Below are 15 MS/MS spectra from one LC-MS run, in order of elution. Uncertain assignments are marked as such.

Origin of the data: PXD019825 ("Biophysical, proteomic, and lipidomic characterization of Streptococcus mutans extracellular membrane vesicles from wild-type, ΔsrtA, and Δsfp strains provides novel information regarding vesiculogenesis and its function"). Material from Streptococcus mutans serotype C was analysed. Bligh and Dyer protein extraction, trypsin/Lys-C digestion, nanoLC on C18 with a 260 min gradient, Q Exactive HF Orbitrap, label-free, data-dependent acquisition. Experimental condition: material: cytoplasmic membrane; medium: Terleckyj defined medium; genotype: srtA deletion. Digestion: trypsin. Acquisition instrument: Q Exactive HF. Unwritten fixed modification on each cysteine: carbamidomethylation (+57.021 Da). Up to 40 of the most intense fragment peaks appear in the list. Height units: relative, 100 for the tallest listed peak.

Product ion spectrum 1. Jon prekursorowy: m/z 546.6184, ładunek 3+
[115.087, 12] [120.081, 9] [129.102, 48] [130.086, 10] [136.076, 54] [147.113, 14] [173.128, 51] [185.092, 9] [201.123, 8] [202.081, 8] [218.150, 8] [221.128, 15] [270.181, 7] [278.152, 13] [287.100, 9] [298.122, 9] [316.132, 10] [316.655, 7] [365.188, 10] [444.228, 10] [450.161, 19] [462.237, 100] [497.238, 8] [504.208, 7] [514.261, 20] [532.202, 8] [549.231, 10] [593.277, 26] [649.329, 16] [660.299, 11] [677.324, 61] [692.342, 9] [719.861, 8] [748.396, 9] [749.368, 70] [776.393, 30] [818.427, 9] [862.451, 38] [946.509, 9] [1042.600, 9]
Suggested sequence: KVN[+0.9840]GNYVIGVMPSMK
Estimated probability: 0.85
Other possibilities: KVNGN[+0.9840]YVIGVMPSMK, 0.10
Fragment ions for the leading candidate: 129.10 y(1)-H2O; 130.09 y(1)-NH3; 136.08 immonium Y; 147.11 y(1); 185.09 internal-PS; 270.18 internal-VIG; 278.15 y(2); 287.10 internal-N[+0.9840]GN; 298.12 internal-MPS-H2O; 316.13 internal-MPS; 365.19 y(3); 444.23 y(4)-H2O; 450.16 internal-N[+0.9840]GNY; 462.24 y(4); 497.24 b(5)-NH3; 514.26 b(5); 593.28 y(5); 649.33 a(6); 660.30 b(6)-NH3; 677.32 b(6); 692.34 y(6); 748.40 a(7); 749.37 y(7); 776.39 b(7); 862.45 y(8)

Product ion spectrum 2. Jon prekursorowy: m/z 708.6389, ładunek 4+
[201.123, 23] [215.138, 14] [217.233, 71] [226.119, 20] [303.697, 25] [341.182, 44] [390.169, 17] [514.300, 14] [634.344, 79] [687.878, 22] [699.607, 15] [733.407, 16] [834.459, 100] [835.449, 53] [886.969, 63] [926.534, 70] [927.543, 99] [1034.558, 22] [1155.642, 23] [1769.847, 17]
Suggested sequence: ANKVTIFNGLGQVNPDKTVTVGSETIK at M+1
Estimated probability: 0.75
Other possibilities: ANKVTIFN[+0.9840]GLGQVNPDKTVTVGSETIK, 0.10
Fragment ions for the leading candidate: 341.18 internal-PDK; 514.30 b(5); 634.34 y(6); 687.88 y(13)^2; 733.41 y(7); 834.46 y(8); 886.97 y(17)^2; 1034.56 y(10)

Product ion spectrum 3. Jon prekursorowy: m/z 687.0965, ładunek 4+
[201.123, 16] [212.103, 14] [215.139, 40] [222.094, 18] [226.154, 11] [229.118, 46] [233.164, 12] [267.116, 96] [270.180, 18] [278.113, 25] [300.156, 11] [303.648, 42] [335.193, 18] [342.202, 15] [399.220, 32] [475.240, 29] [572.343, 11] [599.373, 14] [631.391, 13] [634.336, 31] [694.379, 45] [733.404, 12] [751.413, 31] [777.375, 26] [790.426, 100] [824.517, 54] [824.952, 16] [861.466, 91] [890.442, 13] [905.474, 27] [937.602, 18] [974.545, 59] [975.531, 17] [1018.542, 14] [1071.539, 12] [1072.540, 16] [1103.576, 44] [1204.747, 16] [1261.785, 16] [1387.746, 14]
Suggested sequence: MYPN[+0.9840]GTFASQFIGLAQIKENKDGSK
Estimated probability: 0.35
Other possibilities: MYPNGTFASQFIGLAQIKENKDGSK at M+1, 0.25
Fragment ions for the leading candidate: 267.12 a(2); 694.38 y(13)^2; 777.38 y(7); 905.47 y(8); 1018.54 y(9); 1387.75 y(13)

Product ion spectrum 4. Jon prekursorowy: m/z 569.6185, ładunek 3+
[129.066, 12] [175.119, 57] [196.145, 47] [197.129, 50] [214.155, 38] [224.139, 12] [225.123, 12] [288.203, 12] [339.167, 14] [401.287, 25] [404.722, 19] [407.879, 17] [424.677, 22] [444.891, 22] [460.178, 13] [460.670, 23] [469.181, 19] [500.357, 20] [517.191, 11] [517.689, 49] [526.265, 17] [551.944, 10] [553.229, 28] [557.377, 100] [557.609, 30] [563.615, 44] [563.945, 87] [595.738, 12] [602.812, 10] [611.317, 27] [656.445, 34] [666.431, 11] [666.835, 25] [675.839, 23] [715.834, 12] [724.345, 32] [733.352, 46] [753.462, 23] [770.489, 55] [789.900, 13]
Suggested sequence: unknown

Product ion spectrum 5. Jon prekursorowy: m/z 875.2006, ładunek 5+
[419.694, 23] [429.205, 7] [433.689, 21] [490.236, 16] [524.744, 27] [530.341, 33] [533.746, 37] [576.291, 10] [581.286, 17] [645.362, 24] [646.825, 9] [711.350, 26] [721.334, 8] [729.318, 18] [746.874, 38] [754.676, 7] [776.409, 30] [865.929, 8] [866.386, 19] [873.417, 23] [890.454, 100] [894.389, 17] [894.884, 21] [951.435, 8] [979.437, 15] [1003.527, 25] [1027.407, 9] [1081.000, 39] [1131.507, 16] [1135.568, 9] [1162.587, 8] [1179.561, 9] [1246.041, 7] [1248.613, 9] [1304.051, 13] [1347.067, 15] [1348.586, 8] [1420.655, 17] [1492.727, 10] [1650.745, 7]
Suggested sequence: NDKAANDHLSILEAWSDNDTPYLHDDGDNMINMDNKLR at M+1
Estimated probability: 0.98
Other possibilities: -
Fragment ions: 429.21 b(4); 433.69 b(8)^2; 490.24 b(9)^2; 524.74 b(10)-H2O^2; 530.34 y(4); 533.75 b(10)^2; 581.29 b(11)-H2O^2; 645.36 y(5); 646.83 b(12)^2; 711.35 b(13)^2; 729.32 b(7); 746.87 b(14)^2; 754.68 y(19)^3; 776.41 y(6); 866.39 b(8); 873.42 y(7)-NH3; 890.45 y(7); 894.39 y(15)^2; 894.88 y(15)^2 iso1; 979.44 b(9); 1003.53 y(8); 1081.00 y(18)^2; 1131.51 y(19)^2; 1179.56 b(11); 1246.04 y(21)^2; 1248.61 y(10); 1347.07 y(23)^2; 1420.66 y(12); 1492.73 b(14); 1650.75 y(14)

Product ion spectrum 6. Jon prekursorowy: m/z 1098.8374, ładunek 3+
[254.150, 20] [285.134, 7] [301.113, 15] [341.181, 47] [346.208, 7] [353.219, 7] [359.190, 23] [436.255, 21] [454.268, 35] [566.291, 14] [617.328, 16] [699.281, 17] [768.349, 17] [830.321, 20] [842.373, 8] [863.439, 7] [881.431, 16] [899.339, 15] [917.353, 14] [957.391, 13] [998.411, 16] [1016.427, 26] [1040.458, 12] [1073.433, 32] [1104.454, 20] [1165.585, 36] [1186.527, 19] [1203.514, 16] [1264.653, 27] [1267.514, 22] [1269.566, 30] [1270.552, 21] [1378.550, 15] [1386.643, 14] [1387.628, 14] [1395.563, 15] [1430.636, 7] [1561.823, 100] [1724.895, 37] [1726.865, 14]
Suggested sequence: HFNNGEMSVGLTVIDGQVQYFDEM[+15.9949]GYQAK at M+1
Estimated probability: 0.98
Other possibilities: -
Fragment ions: 285.13 b(2); 301.11 internal-NGE; 346.21 y(3); 566.29 y(5); 699.28 b(6); 830.32 b(7); 842.37 y(7); 899.34 b(8)-H2O; 917.35 b(8); 957.39 y(8); 998.41 b(9)-H2O; 1016.43 b(9); 1040.46 y(9)-CH4SO; 1073.43 b(10); 1104.45 y(9); 1186.53 b(11); 1267.51 y(10); 1269.57 b(12)-H2O; 1270.55 b(12)-NH3; 1378.55 y(11)-NH3; 1386.64 b(13); 1395.56 y(11)

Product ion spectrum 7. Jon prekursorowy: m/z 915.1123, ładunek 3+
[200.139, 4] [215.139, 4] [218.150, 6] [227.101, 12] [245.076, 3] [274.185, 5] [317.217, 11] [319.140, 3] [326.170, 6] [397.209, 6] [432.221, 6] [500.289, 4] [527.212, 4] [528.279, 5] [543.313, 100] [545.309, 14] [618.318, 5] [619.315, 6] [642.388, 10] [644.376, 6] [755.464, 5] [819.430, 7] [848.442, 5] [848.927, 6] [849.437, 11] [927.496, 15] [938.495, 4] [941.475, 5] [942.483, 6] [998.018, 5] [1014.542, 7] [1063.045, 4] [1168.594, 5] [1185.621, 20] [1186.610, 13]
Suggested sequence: LGFNLVGYGCTTCIGNSGDLVPEVAK at M+2
Estimated probability: 0.65
Other possibilities: LGFNLVGYGCTTCIGN[+0.9840]SGDLVPEVAK at M+1, 0.25
Fragment ions for the leading candidate: 200.14 y(2)-H2O; 218.15 y(2); 227.10 internal-PE; 317.22 y(3); 319.14 internal-GFN; 326.17 internal-VPE; 397.21 internal-PEVA; 432.22 b(4); 528.28 b(5)-NH3; 543.31 y(5); 545.31 b(5); 642.39 y(6); 644.38 b(6); 755.46 y(7); 927.50 y(9); 1014.54 y(10); 1168.59 y(12)-NH3; 1185.62 y(12)

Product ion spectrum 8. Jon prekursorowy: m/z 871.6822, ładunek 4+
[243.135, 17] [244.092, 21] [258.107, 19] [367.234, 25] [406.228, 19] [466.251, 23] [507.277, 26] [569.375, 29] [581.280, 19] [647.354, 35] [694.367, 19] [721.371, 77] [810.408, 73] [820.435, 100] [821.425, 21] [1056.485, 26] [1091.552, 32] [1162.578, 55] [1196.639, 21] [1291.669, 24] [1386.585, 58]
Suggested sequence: EFKN[+0.9840]IEGLEVGQEITVEQFEAGDVVDVTGTTK at M+1
Estimated probability: 0.25
Other possibilities: EFKNIEGLEVGQEITVEQFEAGDVVDVTGTTK at M+2, 0.15; EFKNIEGLEVGQ[+0.9840]EITVEQFEAGDVVDVTGTTK at M+1, 0.10; EFKNIEGLEVGQEITVEQ[+0.9840]FEAGDVVDVTGTTK at M+1, 0.10
Fragment ions for the leading candidate: 243.14 internal-IE; 244.09 internal-AGD; 258.11 internal-QE; 406.23 y(4); 507.28 y(5); 721.37 y(7); 820.44 y(8); 1091.55 y(11); 1162.58 y(12)

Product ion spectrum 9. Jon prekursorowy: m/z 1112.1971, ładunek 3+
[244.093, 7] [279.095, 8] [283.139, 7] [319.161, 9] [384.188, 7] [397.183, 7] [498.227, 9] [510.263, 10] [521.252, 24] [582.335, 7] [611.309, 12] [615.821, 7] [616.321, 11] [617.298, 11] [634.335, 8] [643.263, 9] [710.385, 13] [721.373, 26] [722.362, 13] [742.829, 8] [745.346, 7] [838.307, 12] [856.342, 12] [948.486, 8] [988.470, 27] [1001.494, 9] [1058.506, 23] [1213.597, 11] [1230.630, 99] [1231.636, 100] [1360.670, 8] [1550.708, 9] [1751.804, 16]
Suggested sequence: NEDGNLTEPSAQNLVYDLEPNANLSLTTDGK at M+2
Estimated probability: 0.60
Other possibilities: NEDGNLTEPSAQN[+0.9840]LVYDLEPNANLSLTTDGK at M+1, 0.20; NEDGNLTEPSAQ[+0.9840]NLVYDLEPNANLSLTTDGK at M+1, 0.05
Fragment ions for the leading candidate: 244.09 b(2); 279.10 internal-YD; 283.14 internal-PNA; 319.16 y(3); 384.19 internal-PSAQ; 397.18 internal-PNAN; 498.23 internal-PSAQN; 510.26 y(10)^2; 521.25 y(5); 611.31 internal-PSAQNL; 615.82 y(12)^2; 616.32 y(6)-H2O; 634.34 y(6); 643.26 b(6); 721.37 y(7); 856.34 b(8)-NH3; 948.49 y(9); 1213.60 y(12)-NH3; 1230.63 y(12); 1231.64 y(12) iso1

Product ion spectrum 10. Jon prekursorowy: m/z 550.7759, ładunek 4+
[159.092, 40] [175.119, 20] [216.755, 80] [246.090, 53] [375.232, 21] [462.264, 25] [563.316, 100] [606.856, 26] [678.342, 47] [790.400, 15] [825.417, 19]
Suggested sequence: MNISEIKDLMAQFDTSSLR at M+1
Estimated probability: 0.90
Other possibilities: -
Fragment ions: 175.12 y(1); 246.09 b(2); 375.23 y(3); 462.26 y(4); 563.32 y(5); 678.34 y(6); 825.42 y(7)

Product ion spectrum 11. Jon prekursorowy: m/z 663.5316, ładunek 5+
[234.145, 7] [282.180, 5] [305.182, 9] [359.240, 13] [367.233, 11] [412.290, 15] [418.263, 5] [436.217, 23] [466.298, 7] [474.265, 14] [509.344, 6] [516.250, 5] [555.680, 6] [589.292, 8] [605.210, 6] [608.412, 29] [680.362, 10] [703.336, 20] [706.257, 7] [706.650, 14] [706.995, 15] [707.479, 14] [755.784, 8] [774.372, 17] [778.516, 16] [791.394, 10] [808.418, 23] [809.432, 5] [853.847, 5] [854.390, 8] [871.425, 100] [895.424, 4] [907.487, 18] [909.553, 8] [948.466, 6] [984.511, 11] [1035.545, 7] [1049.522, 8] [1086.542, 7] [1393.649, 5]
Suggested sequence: KLGIPVVAMVDTNADPDDIDVIIPANDDAIR + a calcium ion in place of two protons (+37.947 Da) (site open)
Estimated probability: 0.40
Other possibilities: -
Fragment ions: 282.18 b(3)-NH3; 359.24 y(3); 367.23 internal-GIPV; 412.29 b(4); 436.22 y(8)^2; 474.27 y(4); 509.34 b(5); 589.29 y(5); 608.41 b(6); 703.34 y(6); 707.48 b(7); 774.37 y(7); 778.52 b(8); 854.39 y(8)-NH3; 871.43 y(8); 895.42 y(16)^2; 909.55 b(9); 984.51 y(9)

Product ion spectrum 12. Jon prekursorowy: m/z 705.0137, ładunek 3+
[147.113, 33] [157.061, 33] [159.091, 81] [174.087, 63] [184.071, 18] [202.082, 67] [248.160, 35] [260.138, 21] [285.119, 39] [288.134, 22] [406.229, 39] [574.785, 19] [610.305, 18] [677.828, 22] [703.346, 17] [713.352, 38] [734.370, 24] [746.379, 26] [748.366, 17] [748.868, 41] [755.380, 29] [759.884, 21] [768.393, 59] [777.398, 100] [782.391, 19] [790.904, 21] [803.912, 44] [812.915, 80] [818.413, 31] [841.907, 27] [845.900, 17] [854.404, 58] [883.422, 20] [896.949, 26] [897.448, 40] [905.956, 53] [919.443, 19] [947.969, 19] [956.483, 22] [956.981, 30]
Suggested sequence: NSTWAPSFLIQVLPDGTTK + a calcium ion in place of two protons (+37.947 Da) (site open)
Estimated probability: 0.40
Other possibilities: -
Fragment ions: 147.11 y(1); 159.09 immonium W; 174.09 a(2); 184.07 b(2)-H2O; 202.08 b(2); 248.16 y(2); 260.14 internal-TW-CO; 285.12 b(3)-H2O; 288.13 internal-TW; 406.23 y(4); 768.39 y(14)-H2O^2; 777.40 y(14)^2; 803.91 y(15)-H2O^2; 812.92 y(15)^2; 896.95 y(16)-H2O^2; 897.45 y(16)-NH3^2; 905.96 y(16)^2; 947.97 y(17)-NH3^2; 956.48 y(17)^2; 956.98 y(17)^2 iso1

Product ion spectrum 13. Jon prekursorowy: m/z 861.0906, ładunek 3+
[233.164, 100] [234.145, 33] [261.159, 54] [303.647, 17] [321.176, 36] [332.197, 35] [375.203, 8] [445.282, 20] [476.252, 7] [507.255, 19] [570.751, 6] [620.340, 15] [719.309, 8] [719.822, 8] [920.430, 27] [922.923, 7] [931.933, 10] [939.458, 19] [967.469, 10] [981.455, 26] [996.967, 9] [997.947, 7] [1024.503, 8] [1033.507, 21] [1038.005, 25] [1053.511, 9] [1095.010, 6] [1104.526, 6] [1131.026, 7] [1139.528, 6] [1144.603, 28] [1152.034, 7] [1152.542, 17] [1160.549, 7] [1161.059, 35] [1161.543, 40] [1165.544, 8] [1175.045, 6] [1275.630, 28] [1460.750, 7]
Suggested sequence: FLNTLDNIGNAPEPNLTVLWSSK and a calcium ion in place of two protons (+37.947 Da), position not fixed by the fragments
Estimated probability: 0.40
Other possibilities: -
Fragment ions: 233.16 a(2); 234.15 y(2); 261.16 b(2); 321.18 y(3); 375.20 b(3); 476.25 b(4); 507.26 y(4); 620.34 y(5); 939.46 y(17)^2; 996.97 y(18)^2; 1053.51 y(19)^2; 1152.54 y(21)-NH3^2; 1161.06 y(21)^2

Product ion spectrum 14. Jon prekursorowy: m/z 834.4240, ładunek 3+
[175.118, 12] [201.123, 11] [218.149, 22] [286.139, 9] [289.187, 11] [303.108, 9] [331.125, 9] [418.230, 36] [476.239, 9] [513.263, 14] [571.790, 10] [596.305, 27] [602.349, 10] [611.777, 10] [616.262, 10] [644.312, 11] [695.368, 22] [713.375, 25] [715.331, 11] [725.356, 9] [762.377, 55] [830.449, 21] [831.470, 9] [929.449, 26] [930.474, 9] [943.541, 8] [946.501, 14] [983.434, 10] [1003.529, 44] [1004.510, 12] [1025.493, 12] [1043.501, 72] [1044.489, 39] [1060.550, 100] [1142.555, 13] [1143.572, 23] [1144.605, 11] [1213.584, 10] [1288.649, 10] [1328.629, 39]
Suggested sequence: VN[+0.9840]GQLTVSENVADLGGLACALEAAK
Estimated probability: 0.90
Other possibilities: -
Fragment ions: 201.12 y(2)-NH3; 218.15 y(2); 286.14 internal-VAD; 289.19 y(3); 331.13 internal-SEN; 418.23 y(4); 513.26 b(5); 596.31 b(6)-H2O; 602.35 y(6); 695.37 b(7)-H2O; 713.38 b(7); 762.38 y(7); 929.45 b(9); 946.50 y(9); 1003.53 y(10); 1025.49 b(10)-H2O; 1043.50 b(10); 1060.55 y(11); 1142.56 b(11); 1213.58 b(12); 1288.65 y(13); 1328.63 b(13)

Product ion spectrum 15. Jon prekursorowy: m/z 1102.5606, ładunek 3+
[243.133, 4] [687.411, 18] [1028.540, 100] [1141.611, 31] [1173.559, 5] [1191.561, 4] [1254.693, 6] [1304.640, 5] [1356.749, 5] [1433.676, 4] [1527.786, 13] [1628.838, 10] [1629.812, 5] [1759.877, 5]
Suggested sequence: VGSNDNFDKLTIEIMTN[+0.9840]GTIIPEDALGLSAR
Estimated probability: 0.85
Other possibilities: -
Fragment ions: 243.13 internal-IE; 687.41 y(7); 1028.54 y(10); 1141.61 y(11); 1173.56 b(11)-H2O; 1191.56 b(11); 1254.69 y(12); 1304.64 b(12); 1433.68 b(13); 1527.79 y(15); 1628.84 y(16); 1759.88 y(17)